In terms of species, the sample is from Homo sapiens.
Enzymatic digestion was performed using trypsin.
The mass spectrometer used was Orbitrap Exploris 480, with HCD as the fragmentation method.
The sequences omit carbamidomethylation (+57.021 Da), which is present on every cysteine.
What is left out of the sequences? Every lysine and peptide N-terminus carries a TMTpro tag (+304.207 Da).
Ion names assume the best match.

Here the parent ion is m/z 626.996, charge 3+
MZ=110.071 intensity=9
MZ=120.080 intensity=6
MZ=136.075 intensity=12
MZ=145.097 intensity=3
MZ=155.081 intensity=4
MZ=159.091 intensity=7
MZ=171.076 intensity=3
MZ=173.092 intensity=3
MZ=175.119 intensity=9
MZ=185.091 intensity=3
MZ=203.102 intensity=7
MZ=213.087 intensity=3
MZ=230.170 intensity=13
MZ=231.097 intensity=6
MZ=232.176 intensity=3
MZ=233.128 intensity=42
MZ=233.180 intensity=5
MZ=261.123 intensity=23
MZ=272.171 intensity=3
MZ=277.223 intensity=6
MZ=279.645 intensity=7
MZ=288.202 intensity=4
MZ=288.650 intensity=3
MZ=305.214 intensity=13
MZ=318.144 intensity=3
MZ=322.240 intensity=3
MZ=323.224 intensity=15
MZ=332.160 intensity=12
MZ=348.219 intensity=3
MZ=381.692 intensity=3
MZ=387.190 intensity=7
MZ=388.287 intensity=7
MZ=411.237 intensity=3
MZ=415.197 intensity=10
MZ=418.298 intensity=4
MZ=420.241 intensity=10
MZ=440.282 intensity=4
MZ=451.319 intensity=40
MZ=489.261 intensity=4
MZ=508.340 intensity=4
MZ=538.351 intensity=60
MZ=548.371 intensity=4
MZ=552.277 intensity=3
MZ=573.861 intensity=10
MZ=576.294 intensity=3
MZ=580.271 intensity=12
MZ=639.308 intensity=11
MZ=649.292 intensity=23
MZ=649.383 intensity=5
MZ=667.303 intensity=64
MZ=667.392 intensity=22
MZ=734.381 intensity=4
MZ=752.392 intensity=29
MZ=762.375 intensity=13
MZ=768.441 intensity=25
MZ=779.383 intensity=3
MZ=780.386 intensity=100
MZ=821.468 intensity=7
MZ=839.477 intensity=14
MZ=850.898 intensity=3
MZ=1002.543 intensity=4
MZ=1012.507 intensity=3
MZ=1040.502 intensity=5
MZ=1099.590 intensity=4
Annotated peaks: [(451.32, "y(1) +K"), (538.35, "y(2) +S"), (667.39, "y(3) +E"), (768.44, "y(4) +T"), (839.48, "y(5) +A"), (1002.54, "y(6) +Y"), (1099.59, "y(7) +P"), (420.24, "b(1) +D"), (580.27, "b(2) +C"), (667.30, "b(3) +S"), (780.39, "b(4) +L"), (1040.50, "b(6) +PY"), (649.38, "y(3)-H2O"), (821.47, "y(5)-H2O"), (411.24, "y(5)-H2O^2+"), (649.29, "b(3)-H2O"), (762.38, "b(4)-H2O"), (552.28, "a(2)"), (639.31, "a(3)"), (752.39, "a(4)"), (1012.51, "a(6)"), (145.10, "AT-CO internal"), (155.08, "AT-H2O internal"), (173.09, "AT internal"), (203.10, "TE-CO internal"), (213.09, "TE-H2O internal"), (231.10, "TE internal"), (233.13, "PY-CO internal"), (261.12, "PY internal"), (332.16, "PYA internal"), (136.08, "Imm-Y"), (305.21, "whole tag")]
Possible identities:
* DCSLPYATESK - firm
Monoisotopic mass: 1877.9690 Da | Share of listed intensity explained: 77% | Bond coverage: 10 of 10 | Protein match: Fibulin-1 (FBLN1, P23142) | Position in protein: 49-59 | Taxon: Homo sapiens | Observed mass: 1877.966 Da | Residues whose order the peaks leave open: none